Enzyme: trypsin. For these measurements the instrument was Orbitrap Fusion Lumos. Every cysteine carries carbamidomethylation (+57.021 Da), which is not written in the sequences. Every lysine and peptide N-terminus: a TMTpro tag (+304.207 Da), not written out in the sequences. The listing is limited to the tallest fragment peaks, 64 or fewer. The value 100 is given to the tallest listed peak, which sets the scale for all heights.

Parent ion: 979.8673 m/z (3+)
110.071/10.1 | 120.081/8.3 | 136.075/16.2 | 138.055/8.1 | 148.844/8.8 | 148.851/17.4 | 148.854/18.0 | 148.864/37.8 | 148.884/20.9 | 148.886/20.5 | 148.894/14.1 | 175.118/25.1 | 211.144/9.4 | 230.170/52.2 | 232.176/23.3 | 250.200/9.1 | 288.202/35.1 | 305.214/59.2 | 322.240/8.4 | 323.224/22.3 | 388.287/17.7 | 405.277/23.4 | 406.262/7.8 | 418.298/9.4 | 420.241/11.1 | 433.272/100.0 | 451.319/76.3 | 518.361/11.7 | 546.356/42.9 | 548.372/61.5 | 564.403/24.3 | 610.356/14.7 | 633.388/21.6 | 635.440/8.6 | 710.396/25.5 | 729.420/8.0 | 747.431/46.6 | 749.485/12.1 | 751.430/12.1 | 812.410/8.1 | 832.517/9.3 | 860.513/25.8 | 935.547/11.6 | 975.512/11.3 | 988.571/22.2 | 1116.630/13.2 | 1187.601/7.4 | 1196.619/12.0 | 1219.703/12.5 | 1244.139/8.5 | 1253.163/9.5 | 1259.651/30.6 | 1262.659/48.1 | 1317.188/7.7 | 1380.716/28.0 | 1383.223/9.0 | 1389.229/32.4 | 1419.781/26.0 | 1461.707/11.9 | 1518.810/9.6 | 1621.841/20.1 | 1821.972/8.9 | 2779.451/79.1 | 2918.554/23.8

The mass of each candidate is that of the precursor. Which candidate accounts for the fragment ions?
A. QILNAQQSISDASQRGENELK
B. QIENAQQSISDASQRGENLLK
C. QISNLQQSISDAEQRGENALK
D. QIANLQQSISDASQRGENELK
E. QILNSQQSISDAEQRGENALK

The peptide is QISNLQQSISDAEQRGENALK (C). Matched b and y ions stand at 8 for A, 9 for B, 24 for C, 8 for D and 22 for E.

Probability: 99%
Assignments: 451.319 = y1, 564.403 = y2, 635.440 = y3, 749.485 = y4, 935.547 = y6, 1219.703 = y8, 610.356 = y8^2+, 1419.781 = y10, 710.396 = y10^2+, 1621.841 = y12, 1821.972 = y14, 975.512 = y15^2+, 1196.619 = y19^2+, 1253.163 = y20^2+, 433.272 = b1, 546.356 = b2, 633.388 = b3, 747.431 = b4, 860.513 = b5, 988.571 = b6, 1116.630 = b7, 1518.810 = b11, 1187.601 = b19^2+, 1244.139 = b20^2+, 729.420 = b4-H2O, 405.277 = a1, 518.361 = a2, 832.517 = a5, 305.214 = whole tag